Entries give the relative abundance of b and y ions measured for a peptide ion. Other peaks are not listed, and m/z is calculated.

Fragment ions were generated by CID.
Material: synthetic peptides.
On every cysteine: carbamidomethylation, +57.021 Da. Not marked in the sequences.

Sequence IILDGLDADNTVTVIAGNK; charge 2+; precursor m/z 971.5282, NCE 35
m=318.177 h=13 <y(3)+>;
m=340.259 h=3 <b(3)+>;
m=389.214 h=49 <y(4)+>;
m=455.286 h=8 <b(4)+>;
m=502.298 h=69 <y(5)+>;
m=512.308 h=15 <b(5)+>;
m=566.304 h=1 <y(11)++>;
m=601.367 h=26 <y(6)+>;
m=625.392 h=18 <b(6)+>;
m=702.414 h=88 <y(7)+>;
m=740.419 h=20 <b(7)+>;
m=744.389 h=3 <y(15)++>;
m=801.483 h=33 <y(8)+>;
m=801.902 h=33 <y(16)++>;
m=811.456 h=16 <b(8)+>;
m=858.444 h=84 <y(17)++>;
m=902.531 h=21 <y(9)+>;
m=914.986 h=3 <y(18)++>;
m=926.483 h=20 <b(9)+>;
m=1016.573 h=34 <y(10)+>;
m=1040.526 h=8 <b(10)+>;
m=1131.600 h=63 <y(11)+>;
m=1141.573 h=9 <b(11)+>;
m=1202.638 h=56 <y(12)+>;
m=1240.642 h=25 <b(12)+>;
m=1317.664 h=100 <y(13)+>;
m=1341.690 h=9 <b(13)+>;
m=1430.749 h=10 <y(14)+>;
m=1440.758 h=21 <b(14)+>;
m=1487.770 h=26 <y(15)+>;
m=1553.842 h=22 <b(15)+>;
m=1602.797 h=20 <y(16)+>;
m=1624.879 h=9 <b(16)+>;
m=1681.901 h=1 <b(17)+>;
m=1715.881 h=6 <y(17)+>;
m=1795.944 h=2 <b(18)+>;
m=1828.965 h=1 <y(18)+>

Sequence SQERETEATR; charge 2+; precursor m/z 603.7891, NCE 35
m=175.119 h=12 <y(1)+>;
m=216.098 h=15 <b(2)+>;
m=276.167 h=7 <y(2)+>;
m=289.151 h=1 <y(5)++>;
m=315.646 h=1 <b(5)++>;
m=345.140 h=6 <b(3)+>;
m=347.204 h=83 <y(3)+>;
m=366.170 h=1 <b(6)++>;
m=430.691 h=2 <b(7)++>;
m=431.723 h=91 <y(7)++>;
m=466.209 h=4 <b(8)++>;
m=476.246 h=13 <y(4)+>;
m=496.244 h=13 <y(8)++>;
m=501.242 h=19 <b(4)+>;
m=560.273 h=25 <y(9)++>;
m=577.294 h=76 <y(5)+>;
m=630.284 h=21 <b(5)+>;
m=706.337 h=36 <y(6)+>;
m=731.332 h=11 <b(6)+>;
m=860.374 h=100 <b(7)+>;
m=862.438 h=2 <y(7)+>;
m=931.412 h=42 <b(8)+>;
m=991.480 h=2 <y(8)+>;
m=1032.459 h=38 <b(9)+>

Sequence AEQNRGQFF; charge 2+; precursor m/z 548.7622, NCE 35
m=166.086 h=5 <y(1)+>;
m=201.087 h=5 <b(2)+>;
m=313.155 h=75 <y(2)+>;
m=328.659 h=1 <b(6)++>;
m=329.146 h=3 <b(3)+>;
m=384.693 h=4 <y(6)++>;
m=392.688 h=6 <b(7)++>;
m=441.213 h=1 <y(3)+>;
m=443.188 h=2 <b(4)+>;
m=448.722 h=31 <y(7)++>;
m=466.223 h=74 <b(8)++>;
m=498.235 h=5 <y(4)+>;
m=513.244 h=4 <y(8)++>;
m=599.290 h=17 <b(5)+>;
m=654.336 h=3 <y(5)+>;
m=656.311 h=5 <b(6)+>;
m=768.379 h=13 <y(6)+>;
m=784.370 h=100 <b(7)+>;
m=896.437 h=11 <y(7)+>;
m=931.438 h=13 <b(8)+>;
m=1025.480 h=1 <y(8)+>

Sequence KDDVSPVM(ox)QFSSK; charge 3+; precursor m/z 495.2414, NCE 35
m=147.113 h=1 <y(1)+>;
m=180.082 h=1 <b(3)++>;
m=234.145 h=5 <y(2)+>;
m=244.129 h=2 <b(2)+>;
m=273.132 h=2 <b(5)++>;
m=298.656 h=3 <y(5)++>;
m=321.658 h=49 <b(6)++>;
m=359.156 h=1 <b(3)+>;
m=371.193 h=25 <b(7)++>;
m=372.173 h=41 <y(6)++>;
m=421.707 h=2 <y(7)++>;
m=444.710 h=32 <b(8)++>;
m=458.225 h=14 <b(4)+>;
m=468.245 h=19 <y(4)+>;
m=470.234 h=76 <y(8)++>;
m=513.750 h=20 <y(9)++>;
m=545.257 h=49 <b(5)+>;
m=563.284 h=1 <y(10)++>;
m=582.274 h=13 <b(10)++>;
m=596.304 h=45 <y(5)+>;
m=625.790 h=8 <b(11)++>;
m=642.309 h=15 <b(6)+>;
m=669.306 h=4 <b(12)++>;
m=678.311 h=2 <y(12)++>;
m=741.378 h=27 <b(7)+>;
m=743.339 h=100 <y(6)+>;
m=842.408 h=4 <y(7)+>;
m=888.413 h=2 <b(8)+>;
m=939.460 h=3 <y(8)+>;
m=1016.472 h=1 <b(9)+>;
m=1026.492 h=1 <y(9)+>

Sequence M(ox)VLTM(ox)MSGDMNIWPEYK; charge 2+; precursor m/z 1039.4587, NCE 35
m=310.176 h=1 <y(2)+>;
m=360.195 h=2 <b(3)+>;
m=439.219 h=1 <y(3)+>;
m=461.243 h=4 <b(4)+>;
m=536.271 h=1 <y(4)+>;
m=540.763 h=4 <y(8)++>;
m=598.276 h=2 <y(9)++>;
m=608.278 h=56 <b(5)+>;
m=670.303 h=2 <y(11)++>;
m=722.351 h=18 <y(5)+>;
m=739.319 h=2 <b(6)+>;
m=809.341 h=4 <y(13)++>;
m=826.351 h=1 <b(7)+>;
m=835.435 h=7 <y(6)+>;
m=859.865 h=2 <y(14)++>;
m=883.372 h=4 <b(8)+>;
m=916.407 h=2 <y(15)++>;
m=949.478 h=3 <y(7)+>;
m=965.941 h=12 <y(16)++>;
m=998.399 h=8 <b(9)+>;
m=1080.518 h=2 <y(8)+>;
m=1195.545 h=2 <y(9)+>;
m=1252.567 h=1 <y(10)+>;
m=1339.599 h=49 <y(11)+>;
m=1356.567 h=75 <b(12)+>;
m=1470.639 h=100 <y(12)+>;
m=1617.675 h=1 <y(13)+>;
m=1768.741 h=1 <b(15)+>;
m=1930.875 h=16 <y(16)+>;
m=1931.805 h=19 <b(16)+>

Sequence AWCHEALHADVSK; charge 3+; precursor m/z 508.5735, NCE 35
m=147.113 h=1 <y(1)+>;
m=167.110 h=1 <y(3)++>;
m=234.145 h=3 <y(2)+>;
m=258.124 h=16 <b(2)+>;
m=260.142 h=1 <y(5)++>;
m=278.110 h=1 <b(4)++>;
m=328.672 h=12 <y(6)++>;
m=333.213 h=13 <y(3)+>;
m=342.632 h=1 <b(5)++>;
m=378.150 h=1 <b(6)++>;
m=385.214 h=3 <y(7)++>;
m=418.154 h=5 <b(3)+>;
m=420.732 h=9 <y(8)++>;
m=448.240 h=5 <y(4)+>;
m=485.254 h=26 <y(9)++>;
m=503.222 h=5 <b(8)++>;
m=519.277 h=13 <y(5)+>;
m=538.740 h=4 <b(9)++>;
m=553.783 h=37 <y(10)++>;
m=555.213 h=1 <b(4)+>;
m=596.254 h=35 <b(10)++>;
m=633.798 h=100 <y(11)++>;
m=645.788 h=8 <b(11)++>;
m=656.336 h=11 <y(6)+>;
m=684.256 h=4 <b(5)+>;
m=689.304 h=18 <b(12)++>;
m=726.838 h=6 <y(12)++>;
m=755.293 h=5 <b(6)+>;
m=769.420 h=3 <y(7)+>;
m=840.457 h=4 <y(8)+>;
m=868.377 h=7 <b(7)+>;
m=969.500 h=2 <y(9)+>;
m=1005.436 h=1 <b(8)+>;
m=1076.473 h=1 <b(9)+>;
m=1106.559 h=1 <y(10)+>;
m=1191.500 h=1 <b(10)+>

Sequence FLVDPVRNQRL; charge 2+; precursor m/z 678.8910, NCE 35
m=261.160 h=2 <b(2)+>;
m=288.203 h=1 <y(2)+>;
m=343.706 h=1 <y(5)++>;
m=360.228 h=1 <b(3)+>;
m=393.241 h=1 <y(6)++>;
m=414.242 h=1 <b(7)++>;
m=416.262 h=1 <y(3)+>;
m=441.767 h=100 <y(7)++>;
m=471.264 h=1 <b(8)++>;
m=475.255 h=1 <b(4)+>;
m=499.281 h=1 <y(8)++>;
m=530.305 h=3 <y(4)+>;
m=535.293 h=1 <b(9)++>;
m=548.815 h=1 <y(9)++>;
m=572.308 h=1 <b(5)+>;
m=605.357 h=1 <y(10)++>;
m=613.344 h=6 <b(10)++>;
m=686.406 h=1 <y(5)+>;
m=785.474 h=1 <y(6)+>;
m=827.477 h=1 <b(7)+>;
m=882.527 h=1 <y(7)+>;
m=941.520 h=1 <b(8)+>;
m=997.554 h=1 <y(8)+>;
m=1069.579 h=1 <b(9)+>;
m=1096.622 h=1 <y(9)+>;
m=1209.706 h=1 <y(10)+>;
m=1225.680 h=1 <b(10)+>